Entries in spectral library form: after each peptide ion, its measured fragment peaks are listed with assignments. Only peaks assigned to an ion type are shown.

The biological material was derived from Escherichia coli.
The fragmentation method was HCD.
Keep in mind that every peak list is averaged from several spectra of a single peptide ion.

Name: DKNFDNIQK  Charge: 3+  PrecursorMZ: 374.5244
101.071 11 imm. Q
120.081 81 imm. F
129.102 100 y1-H2O
130.087 36 y1-NH3
147.113 46 y1
200.140 12 int. NI-CO
226.119 19 b2-H2O
228.134 8 int. NI
234.124 6 int. NF-CO
242.150 9 int. IQ
244.129 18 b2
257.161 23 y2-H2O
258.145 51 y2-NH3
262.118 5 int. NF
275.172 16 y2
340.163 8 b3-H2O
341.146 6 b3-NH3
358.172 17 b3
388.255 8 y3
477.246 5 a4
485.273 6 y4-NH3
502.298 11 y4
505.242 16 b4
620.270 6 b5
717.290 8 b6-NH3
734.308 5 b6
Assignment confidence: near certain, 99%